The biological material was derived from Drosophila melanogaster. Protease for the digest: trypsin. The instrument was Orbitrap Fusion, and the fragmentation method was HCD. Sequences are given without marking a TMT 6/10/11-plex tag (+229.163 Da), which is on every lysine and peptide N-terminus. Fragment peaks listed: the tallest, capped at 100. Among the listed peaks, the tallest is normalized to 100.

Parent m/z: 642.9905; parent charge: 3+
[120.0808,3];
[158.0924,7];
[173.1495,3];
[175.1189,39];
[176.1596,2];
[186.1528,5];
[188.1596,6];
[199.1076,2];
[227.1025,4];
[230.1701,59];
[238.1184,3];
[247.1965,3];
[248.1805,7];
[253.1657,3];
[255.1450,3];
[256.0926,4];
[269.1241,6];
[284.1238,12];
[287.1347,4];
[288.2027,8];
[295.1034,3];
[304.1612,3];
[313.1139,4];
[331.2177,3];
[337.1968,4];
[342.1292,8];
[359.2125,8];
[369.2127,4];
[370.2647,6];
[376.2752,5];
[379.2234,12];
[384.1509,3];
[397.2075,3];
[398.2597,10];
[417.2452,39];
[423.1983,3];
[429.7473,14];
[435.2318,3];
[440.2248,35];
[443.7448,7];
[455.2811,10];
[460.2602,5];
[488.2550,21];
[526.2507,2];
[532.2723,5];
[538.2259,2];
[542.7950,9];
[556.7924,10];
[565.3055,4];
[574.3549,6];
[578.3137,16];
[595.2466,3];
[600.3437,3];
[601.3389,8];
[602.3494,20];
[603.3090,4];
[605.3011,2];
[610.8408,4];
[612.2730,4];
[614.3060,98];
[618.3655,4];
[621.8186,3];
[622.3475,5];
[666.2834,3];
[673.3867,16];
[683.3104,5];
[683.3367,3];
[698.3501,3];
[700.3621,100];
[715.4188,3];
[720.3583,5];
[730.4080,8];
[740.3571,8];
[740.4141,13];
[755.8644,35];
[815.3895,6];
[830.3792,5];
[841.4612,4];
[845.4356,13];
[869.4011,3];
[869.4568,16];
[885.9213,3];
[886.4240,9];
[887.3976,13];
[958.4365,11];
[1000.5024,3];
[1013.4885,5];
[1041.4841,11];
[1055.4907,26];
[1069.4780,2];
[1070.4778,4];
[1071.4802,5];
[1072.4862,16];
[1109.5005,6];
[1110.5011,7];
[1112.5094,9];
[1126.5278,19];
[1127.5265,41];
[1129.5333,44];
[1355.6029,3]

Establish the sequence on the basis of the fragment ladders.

Precursor record: m/z 642.9905 | charge 3+ | neutral mass 1925.950 Da.

y series | from C-terminus | start H2O + H+ (19.018):
y1 175.1189: +156.1011 = R
y2 304.1612: +129.0423 = E
y3 417.2452: +113.0840 = L/I
y4 532.2723: +115.0271 = D
y5 603.3090: +71.0367 = A
y6 700.3621: +97.0531 = P
y7 815.3895: +115.0274 = D
y9 1041.4841: +226.0946 = perhaps E + P (order unknown)
Last y -> MH+ (whole peptide): 885.47 = an unassigned stretch

b ions, from the N-terminus, starting at a proton (1.007):
b1 359.2125: +358.2052 = E with the terminal +229.16
b2 488.2550: +129.0425 = E
b3 601.3389: +113.0839 = L/I

Joining the ladders at b 601.3389 and y 1041.4841: 285.14 = perhaps E + R, or V + W (order unknown)

What the steps support is EEL(285.14 Da)(226.0946 Da)DPADLER; they leave the rest open. I and L are not distinguished.

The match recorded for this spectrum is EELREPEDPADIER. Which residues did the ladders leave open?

RE accounts for the 285.14 gap (calc. 285.144).
PE accounts for the 226.0946 gap (calc. 226.095).
Its calculated mass is 1925.953 Da, and the precursor gives 1925.950.

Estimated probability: 0.99
Peak annotations: {"y1-NH3": 158.0924, "y1": 175.1189, "int(EP-CO)": 199.1076, "int(EP)": 227.1025, "intact tag": 230.1701, "int(DPA)": 284.1238, "y2-NH3": 287.1347, "y2": 304.1612, "a1": 331.2177, "int(PED)": 342.1292, "b1": 359.2125, "b4++": 379.2234, "int(PADI)": 397.2075, "y3": 417.2452, "b5-NH3++": 435.2318, "b5++": 443.7448, "a2": 460.2602, "b2": 488.2550, "int(PADIE)": 526.2507, "y4": 532.2723, "b7++": 556.7924, "b3": 601.3389, "y5": 603.3090, "b8-H2O++": 605.3011, "b8++": 614.3060, "y6-NH3": 683.3367, "b10++": 698.3501, "y6": 700.3621, "y12++": 720.3583, "b4-NH3": 740.4141, "b11++": 755.8644, "y7": 815.3895, "b5-NH3": 869.4568, "y9": 1041.4841}